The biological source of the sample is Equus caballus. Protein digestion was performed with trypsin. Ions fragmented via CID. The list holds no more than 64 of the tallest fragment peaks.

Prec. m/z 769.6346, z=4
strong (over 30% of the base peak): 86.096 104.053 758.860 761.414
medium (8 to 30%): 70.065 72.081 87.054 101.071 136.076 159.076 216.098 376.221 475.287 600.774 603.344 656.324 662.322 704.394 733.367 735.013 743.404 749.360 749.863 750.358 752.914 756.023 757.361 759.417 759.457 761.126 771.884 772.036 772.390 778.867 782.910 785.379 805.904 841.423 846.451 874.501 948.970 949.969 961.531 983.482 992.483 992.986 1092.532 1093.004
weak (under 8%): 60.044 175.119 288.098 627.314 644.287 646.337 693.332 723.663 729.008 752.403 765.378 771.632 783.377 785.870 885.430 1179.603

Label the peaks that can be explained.
| m/z | ion |
|---|---|
| 60.044 | imm S |
| 70.065 | imm P |
| 72.081 | imm V |
| 86.096 | imm L/I |
| 87.054 | imm N |
| 101.071 | imm Q |
| 104.053 | imm M |
| 159.076 | AS internal |
| 216.098 | SQ internal |
| 376.221 | y4 |
| 475.287 | y5 |
| 600.774 | b10++ |
| 603.344 | y6 |
| 644.287 | b11++ |
| 704.394 | y7 |
| 733.367 | y15++ |
| 743.404 | y8-H2O |
| 749.360 | b13++ |
| 749.863 | b13++ isotope |
| 750.358 | b13++ 2nd isotope |
| 761.414 | y8 |
| 765.378 | p-NH3++++ |
| 805.904 | b14++ |
| 841.423 | b15++ |
| 846.451 | y17++ |
| 874.501 | y9 |
| 948.970 | b17++ |
| 961.531 | y10 |
| 983.482 | b18-H2O++ |
| 992.483 | b18++ |
| 992.986 | b18++ isotope |
| 1093.004 | b20-NH3++ |
| 1179.603 | y12 |

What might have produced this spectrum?
C[+57.0215]DNSHKTPFISPLLASQSMSIGTQVGTAK [0.99]